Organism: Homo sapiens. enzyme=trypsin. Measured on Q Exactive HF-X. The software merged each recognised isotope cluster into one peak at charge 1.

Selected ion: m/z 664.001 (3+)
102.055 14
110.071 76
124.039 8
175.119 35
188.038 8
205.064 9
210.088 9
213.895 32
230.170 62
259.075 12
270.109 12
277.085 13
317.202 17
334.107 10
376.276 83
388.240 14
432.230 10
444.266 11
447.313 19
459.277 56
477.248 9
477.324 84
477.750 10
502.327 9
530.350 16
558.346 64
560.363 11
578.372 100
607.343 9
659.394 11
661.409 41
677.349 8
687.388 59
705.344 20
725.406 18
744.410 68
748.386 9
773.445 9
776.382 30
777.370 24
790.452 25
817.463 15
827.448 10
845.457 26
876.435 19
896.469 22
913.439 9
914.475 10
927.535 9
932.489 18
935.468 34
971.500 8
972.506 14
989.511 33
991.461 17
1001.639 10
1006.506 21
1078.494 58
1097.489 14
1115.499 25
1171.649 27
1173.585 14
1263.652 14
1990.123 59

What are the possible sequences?
[TMT6plex]-GTAVEGTSGM[Oxidation]EM[Oxidation]TTK[TMT6plex] - 0.99

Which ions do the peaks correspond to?
102.055  E immonium
205.064  int(GM[Oxidation])
230.170  cleaved tag
259.075  int(M[Oxidation]E-H2O)
277.085  int(M[Oxidation]E)
334.107  int(GM[Oxidation]E)
376.276  y1
388.240  b2
459.277  b3
477.324  y2
530.350  a4
558.346  b4
560.363  y3-H2O
578.372  y3
659.394  a5
661.409  y4-CH4SO
687.388  b5
725.406  y4
744.410  b6
790.452  y5-CH4SO
817.463  a7
827.448  b7-H2O
845.457  b7
914.475  b8-H2O
932.489  b8
971.500  b9-H2O
989.511  b9